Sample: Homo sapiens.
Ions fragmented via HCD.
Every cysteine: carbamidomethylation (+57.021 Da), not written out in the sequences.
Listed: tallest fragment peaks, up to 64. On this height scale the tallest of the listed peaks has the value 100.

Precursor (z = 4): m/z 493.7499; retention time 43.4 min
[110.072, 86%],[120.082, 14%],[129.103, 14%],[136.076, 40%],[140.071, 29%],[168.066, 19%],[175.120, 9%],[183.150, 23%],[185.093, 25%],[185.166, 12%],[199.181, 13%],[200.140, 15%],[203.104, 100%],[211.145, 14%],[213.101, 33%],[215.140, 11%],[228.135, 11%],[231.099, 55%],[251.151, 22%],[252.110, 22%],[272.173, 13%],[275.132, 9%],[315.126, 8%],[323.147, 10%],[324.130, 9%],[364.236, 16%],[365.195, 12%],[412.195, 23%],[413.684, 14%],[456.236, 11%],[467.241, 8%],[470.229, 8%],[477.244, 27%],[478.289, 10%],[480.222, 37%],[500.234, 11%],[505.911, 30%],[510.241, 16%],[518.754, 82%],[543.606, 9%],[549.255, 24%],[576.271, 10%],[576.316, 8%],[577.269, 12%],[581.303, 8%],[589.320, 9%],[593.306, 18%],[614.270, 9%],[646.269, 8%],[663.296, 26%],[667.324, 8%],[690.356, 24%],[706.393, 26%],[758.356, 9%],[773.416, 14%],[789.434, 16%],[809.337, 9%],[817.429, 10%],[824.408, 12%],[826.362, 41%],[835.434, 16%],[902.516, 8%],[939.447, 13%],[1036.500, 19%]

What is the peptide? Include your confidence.
TEILHNIDPLYNHAQHG
ID confidence: confident
Close rivals: n/a

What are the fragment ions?
213.10 (y2), 412.20 (y4), 549.26 (y5), 275.13 (y5²⁺), 663.30 (y6), 826.36 (y7), 413.68 (y7²⁺), 939.45 (y8), 470.23 (y8²⁺), 1036.50 (y9), 518.75 (y9²⁺), 576.27 (y10²⁺), 758.36 (y13²⁺), 505.91 (y13³⁺), 543.61 (y14³⁺), 581.30 (y15³⁺), 231.10 (b2), 323.15 (y3-H2O), 324.13 (y3-NH3), 646.27 (y6-NH3), 809.34 (y7-NH3), 510.24 (y9-NH3²⁺), 576.32 (b5-H2O), 690.36 (b6-H2O), 203.10 (a2), 183.15 (internal PL-CO), 200.14 (internal NI-CO), 211.15 (internal PL), 228.14 (internal NI), 251.15 (internal LH), 252.11 (internal HN), 364.24 (internal ILH), 365.20 (internal LHN), 480.22 (internal HNID), 110.07 (immonium H), 136.08 (immonium Y)

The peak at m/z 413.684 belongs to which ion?
m/z 413.684 is identified as y7²⁺, representing the last 7 residues (YNHAQHG), charge 2+.

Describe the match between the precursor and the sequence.
The m/z should be 493.7472 in theory, so the error is +5.4 ppm.